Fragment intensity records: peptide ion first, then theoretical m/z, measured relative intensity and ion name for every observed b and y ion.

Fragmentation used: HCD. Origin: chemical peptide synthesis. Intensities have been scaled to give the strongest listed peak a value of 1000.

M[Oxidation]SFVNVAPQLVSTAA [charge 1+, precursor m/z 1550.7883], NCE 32
{1103.555, 121} b10
{786.436, 854} y8
{765.360, 587} b7
{694.323, 891} b6
{595.254, 449} b5
{561.324, 98} y6
{481.212, 437} b4
{382.143, 1000} b3
{235.075, 832} b2

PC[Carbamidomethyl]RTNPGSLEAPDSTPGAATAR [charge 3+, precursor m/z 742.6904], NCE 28
{1583.712, 20} b15
{1356.675, 9} y14
{1243.591, 75} y13
{1183.552, 381} b11
{1114.549, 206} y12
{1112.515, 211} b10
{1065.006, 10} y21^2
{1043.512, 1000} y11
{1026.476, 22} b21^2
{984.990, 7} y20^2
{983.473, 80} b9
{946.459, 136} y10
{870.389, 126} b8
{869.397, 5} b17^2
{831.432, 213} y9
{799.394, 41} y17^2
{792.360, 46} b15^2
{783.357, 132} b7
{744.400, 104} y8
{741.836, 30} b14^2
{726.335, 10} b6
{722.357, 8} y15^2
{698.320, 57} b13^2
{678.841, 8} y14^2
{643.352, 957} y7
{640.806, 30} b12^2
{629.282, 227} b5
{592.280, 739} b11^2
{557.778, 322} y12^2
{556.761, 808} b10^2
{546.299, 84} y6
{522.259, 717} y11^2
{515.240, 17} b4
{492.240, 226} b9^2
{489.278, 26} y5
{435.698, 301} b8^2
{418.241, 42} y4
{414.192, 17} b3
{392.182, 59} b7^2
{372.704, 25} y8^2
{363.671, 7} b6^2
{347.204, 26} y3
{322.180, 210} y7^2
{315.145, 12} b5^2
{258.091, 14} b2
{246.156, 11} y2
{175.119, 25} y1

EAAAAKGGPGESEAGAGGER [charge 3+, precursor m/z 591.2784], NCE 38
{1230.535, 179} y14
{1173.513, 49} y13
{1116.492, 71} y12
{1019.439, 63} y11
{962.417, 39} y10
{833.375, 230} y9
{786.374, 64} y18^2
{750.856, 58} y17^2
{746.343, 186} y8
{679.818, 129} y15^2
{656.336, 33} b8
{617.300, 754} y7
{546.263, 1000} y6
{489.242, 225} y5
{418.204, 435} y4
{361.183, 59} y3
{272.124, 75} b3
{201.087, 184} b2
{175.119, 227} y1

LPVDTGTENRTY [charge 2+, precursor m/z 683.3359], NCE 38
{1252.580, 121} y11
{1155.528, 516} y10
{1056.459, 1000} y9
{941.432, 946} y8
{840.385, 496} y7
{783.363, 151} y6
{682.315, 122} y5
{626.794, 45} y11^2
{553.273, 486} y4
{526.287, 9} b5
{471.220, 5} y8^2
{439.230, 78} y3
{425.239, 98} b4
{392.185, 2} y6^2
{310.213, 43} b3
{283.129, 55} y2
{211.144, 623} b2
{182.081, 41} y1

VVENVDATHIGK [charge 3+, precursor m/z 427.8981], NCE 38
{1083.543, 20} y10
{965.469, 69} b9
{954.500, 75} y9
{840.457, 243} y8
{741.389, 1000} y7
{626.362, 560} y6
{555.325, 444} y5
{454.277, 772} y4
{442.230, 42} b4
{420.732, 26} y8^2
{371.198, 55} y7^2
{328.187, 56} b3
{317.218, 649} y3
{313.685, 61} y6^2
{278.166, 39} y5^2
{227.642, 46} y4^2
{204.134, 819} y2
{199.144, 595} b2
{147.113, 254} y1

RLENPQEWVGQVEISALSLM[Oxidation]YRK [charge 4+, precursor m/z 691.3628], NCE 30
{1425.777, 19} y12
{1326.709, 43} y11
{1209.601, 20} b10
{1197.666, 51} y10
{1152.580, 27} b9
{1084.582, 161} y9
{1053.511, 182} b8
{1013.027, 99} y17^2
{997.550, 65} y8
{948.506, 157} y16^2
{926.513, 71} y7
{869.448, 63} y22^3
{867.432, 548} b7
{855.466, 312} y15^2
{813.429, 116} y6
{805.932, 1000} y14^2
{777.421, 94} y13^2
{750.724, 30} y19^3
{738.389, 198} b6
{726.397, 49} y5
{713.392, 189} y12^2
{663.858, 166} y11^2
{613.313, 39} y4
{610.331, 14} b5
{599.337, 62} y10^2
{576.793, 77} b9^2
{570.647, 24} y15^3
{542.795, 36} y9^2
{527.259, 182} b8^2
{513.278, 651} b4
{499.279, 12} y8^2
{466.277, 25} y3
{434.220, 194} b7^2
{407.218, 15} y6^2
{399.235, 89} b3
{369.698, 103} b6^2
{305.669, 134} b5^2
{270.192, 11} b2
{147.113, 25} y1